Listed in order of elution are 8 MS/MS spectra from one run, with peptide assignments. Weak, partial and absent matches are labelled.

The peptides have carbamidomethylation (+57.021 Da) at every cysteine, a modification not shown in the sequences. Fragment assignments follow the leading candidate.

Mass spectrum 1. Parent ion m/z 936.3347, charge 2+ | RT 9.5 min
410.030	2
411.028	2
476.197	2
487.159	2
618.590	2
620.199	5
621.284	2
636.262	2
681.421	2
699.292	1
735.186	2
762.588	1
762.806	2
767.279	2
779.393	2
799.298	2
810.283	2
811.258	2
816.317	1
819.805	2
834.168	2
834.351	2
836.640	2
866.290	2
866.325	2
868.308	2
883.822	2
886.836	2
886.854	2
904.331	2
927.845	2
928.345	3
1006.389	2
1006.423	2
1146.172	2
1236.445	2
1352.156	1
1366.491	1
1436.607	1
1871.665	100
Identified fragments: y5 (620.199) | y9 (1006.389) | y11 +DD (1236.445) | b8 (866.290) | b16^2 (883.822) | precursor (1871.665)
ID: SM(ox)GSQEDDSGNKPSSY(ph)S (prob. 0.45); SM(ox)GSQEDDSGNKPSS(ph)YS (prob. 0.15); SM(ox)GSQEDDSGNKPS(ph)SYS (prob. 0.15); SM(ox)GSQEDDSGNKPSSYS(ph) (prob. 0.15)
Same sequence; the site is what is uncertain.
Protein match: COP9 signalosome complex subunit 3 (COPS3, Q9UNS2)
Location: 407-423
Taxon: Homo sapiens
Precursor neutral mass: 1870.655 Da

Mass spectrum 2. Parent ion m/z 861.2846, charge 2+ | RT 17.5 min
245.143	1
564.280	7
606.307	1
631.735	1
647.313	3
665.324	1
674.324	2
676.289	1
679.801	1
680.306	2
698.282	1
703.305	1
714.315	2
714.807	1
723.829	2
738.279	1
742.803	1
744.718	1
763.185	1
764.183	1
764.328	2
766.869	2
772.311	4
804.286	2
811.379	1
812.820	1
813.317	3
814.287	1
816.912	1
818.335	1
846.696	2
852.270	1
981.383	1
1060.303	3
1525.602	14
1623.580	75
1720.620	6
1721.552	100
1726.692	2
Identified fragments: y6 (804.286) | precursor-H2O^2 (852.270) | precursor (1721.552)
ID: LT(ph)ESCCSS(ph)DAFER (prob. 0.25); LTES(ph)CCSS(ph)DAFER (prob. 0.20); LTESCCS(ph)S(ph)DAFER (prob. 0.10)
Same sequence; the site is what is uncertain.
Precursor neutral mass: 1720.555 Da

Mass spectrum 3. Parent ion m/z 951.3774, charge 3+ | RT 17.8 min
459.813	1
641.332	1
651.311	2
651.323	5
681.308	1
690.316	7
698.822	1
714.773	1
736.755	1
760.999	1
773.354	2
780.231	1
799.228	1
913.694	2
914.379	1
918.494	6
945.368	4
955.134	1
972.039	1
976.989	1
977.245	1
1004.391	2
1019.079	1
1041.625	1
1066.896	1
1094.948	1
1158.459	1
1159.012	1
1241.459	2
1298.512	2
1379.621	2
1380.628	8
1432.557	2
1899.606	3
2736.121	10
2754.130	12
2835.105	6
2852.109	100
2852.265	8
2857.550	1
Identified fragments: y8 (918.494) | y12^2 (651.323) | y14^2 +DE (773.354) | y22^2 (1241.459) | precursor-H2O^3 (945.368) | precursor (2852.109)
ID: EQLS(ph)ETEGS(ph)GEDEPGNDPSETTQKK (prob. 0.25); EQLS(ph)ET(ph)EGSGEDEPGNDPSETTQKK (prob. 0.20); EQLSET(ph)EGS(ph)GEDEPGNDPSETTQKK (prob. 0.15)
Same sequence; the site is what is uncertain.
Precursor neutral mass: 2851.110 Da

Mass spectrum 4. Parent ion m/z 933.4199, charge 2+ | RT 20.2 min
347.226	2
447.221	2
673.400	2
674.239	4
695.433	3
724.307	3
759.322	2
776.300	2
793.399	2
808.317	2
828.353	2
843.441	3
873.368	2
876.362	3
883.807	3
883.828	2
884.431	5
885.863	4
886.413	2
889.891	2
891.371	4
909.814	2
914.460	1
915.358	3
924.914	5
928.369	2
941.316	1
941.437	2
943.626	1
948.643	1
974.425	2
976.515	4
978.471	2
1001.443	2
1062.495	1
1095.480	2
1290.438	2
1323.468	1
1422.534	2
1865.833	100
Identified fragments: y3 +VTK (347.226) | y6 +PTQ (673.400) | y8 +ST(ph) (941.437) | b8 (828.353) | y8-H3PO4 (843.441) | b10-H3PO4 (914.460) | b11-H3PO4 (1095.480) | precursor-H3PO4^2 (884.431) | precursor-NH3^2 (924.914) | precursor (1865.833)
ID: KTSGLS(ph)SSPST(ph)PTQVTK (prob. 0.20); KTSGLSSS(ph)PST(ph)PTQVTK (prob. 0.20); KTS(ph)GLSSSPST(ph)PTQVTK (prob. 0.15); KTSGLSS(ph)SPST(ph)PTQVTK (prob. 0.15)
Same sequence; the site is what is uncertain.
Precursor neutral mass: 1864.825 Da

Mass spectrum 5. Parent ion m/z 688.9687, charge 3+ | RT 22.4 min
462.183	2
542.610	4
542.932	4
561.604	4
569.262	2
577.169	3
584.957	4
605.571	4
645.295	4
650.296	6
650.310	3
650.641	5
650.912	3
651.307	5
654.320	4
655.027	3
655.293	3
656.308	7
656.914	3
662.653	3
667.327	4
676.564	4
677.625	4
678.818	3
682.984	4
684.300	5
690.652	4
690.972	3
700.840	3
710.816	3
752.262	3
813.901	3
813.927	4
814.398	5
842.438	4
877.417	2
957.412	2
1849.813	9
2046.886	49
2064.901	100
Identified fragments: y14^2 (700.840) | y18^3 (561.604) | y19 +S(ph) (1849.813) | b8 (752.262) | b6-NH3 (577.169) | precursor-H3PO4^3 (656.308) | precursor (2064.901)
ID: QSS(ph)GPGASSGTSGDHGELVVR (prob. 0.35); QS(ph)SGPGASSGTSGDHGELVVR (prob. 0.20)
Same sequence; the site is what is uncertain.
Precursor neutral mass: 2063.884 Da

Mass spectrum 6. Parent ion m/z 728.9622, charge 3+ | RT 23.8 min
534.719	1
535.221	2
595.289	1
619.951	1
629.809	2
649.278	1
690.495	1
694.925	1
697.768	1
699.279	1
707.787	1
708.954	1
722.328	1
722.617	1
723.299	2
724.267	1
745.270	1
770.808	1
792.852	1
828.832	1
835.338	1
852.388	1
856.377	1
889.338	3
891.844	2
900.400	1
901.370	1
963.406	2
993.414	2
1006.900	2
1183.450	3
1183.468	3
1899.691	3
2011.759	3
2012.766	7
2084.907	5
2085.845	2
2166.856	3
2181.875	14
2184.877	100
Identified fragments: y6 (889.338) | b8^2 (534.719) | b9 +D (1183.450) | y15-NH3 (2011.759) | b11-NH3^2 (697.768) | precursor-NH3^3 (723.299) | precursor (2184.877) | b8^2 iso1 (535.221) | y15-NH3 iso1 (2012.766)
ID: RRPY(ph)NDDADIDY(ph)INER (prob. 0.60)
Precursor neutral mass: 2183.865 Da

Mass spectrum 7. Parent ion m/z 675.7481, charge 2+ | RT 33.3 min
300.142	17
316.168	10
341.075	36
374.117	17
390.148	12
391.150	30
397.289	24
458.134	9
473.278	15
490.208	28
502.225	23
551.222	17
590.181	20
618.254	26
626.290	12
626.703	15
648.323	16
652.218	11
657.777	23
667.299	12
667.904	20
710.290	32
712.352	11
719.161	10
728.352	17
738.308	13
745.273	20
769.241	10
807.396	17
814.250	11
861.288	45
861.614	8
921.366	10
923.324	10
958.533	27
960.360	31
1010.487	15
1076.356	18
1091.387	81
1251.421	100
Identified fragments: y2 +Y(ph)K (390.148) | y4 +DL (618.254) | y5 +Y(ph) (861.288) | y6 +V (960.360) | y7 +M (1091.387) | y8 +C (1251.421) | b3 +VCM (391.150) | b4 +V (490.208) | int. VY(ph)D (458.134)
ID: VCMVY(ph)DLY(ph)K (prob. 0.99)
Precursor error: -1.6 ppm
Protein match: Bifunctional purine biosynthesis protein ATIC (ATIC, P31939)
Location: 286-294
Taxon: Homo sapiens
Precursor neutral mass: 1349.482 Da
Order not shown by the fragments: D6-L7, Y8-K9

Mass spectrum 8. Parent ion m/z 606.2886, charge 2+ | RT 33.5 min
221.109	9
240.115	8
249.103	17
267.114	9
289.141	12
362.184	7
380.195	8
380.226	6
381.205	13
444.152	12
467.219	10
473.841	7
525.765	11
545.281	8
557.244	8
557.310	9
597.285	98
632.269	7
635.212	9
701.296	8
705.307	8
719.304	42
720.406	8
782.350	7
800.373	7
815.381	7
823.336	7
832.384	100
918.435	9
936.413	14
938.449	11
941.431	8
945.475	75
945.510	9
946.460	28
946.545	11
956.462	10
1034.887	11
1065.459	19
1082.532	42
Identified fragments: y4 (632.269) | y5 +S (719.304) | y6 +L (832.384) | y7 +L (945.475) | y8 +H (1082.532) | b3 +EHL (380.195) | b6 +LSY(ph) (823.336) | b7 +L (936.413) | b8 +E (1065.459) | y5-H2O (701.296) | b2-H2O (249.103) | b3-H2O (362.184) | precursor-H3PO4^2 (557.310) | precursor-H2O^2 (597.285) | int. LSY(ph) (444.152)
ID: EHLLSY(ph)LEK (prob. 0.99)
Precursor error: -0.7 ppm
Protein match: Tropomodulin-3 (TMOD3, Q9NYL9)
Location: 67-75
Taxon: Homo sapiens
Precursor neutral mass: 1210.563 Da
Order not shown by the fragments: none

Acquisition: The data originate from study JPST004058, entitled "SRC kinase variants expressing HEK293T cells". The sample was taken from Homo sapiens. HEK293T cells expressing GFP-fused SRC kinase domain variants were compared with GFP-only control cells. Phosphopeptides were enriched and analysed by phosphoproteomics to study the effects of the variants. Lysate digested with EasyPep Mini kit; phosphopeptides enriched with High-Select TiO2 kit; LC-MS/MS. Sample conditions: strain: HEK293T; material: cell lysate; extract: TiO2 phosphopeptide enrichment. The peptides result from digestion with trypsin.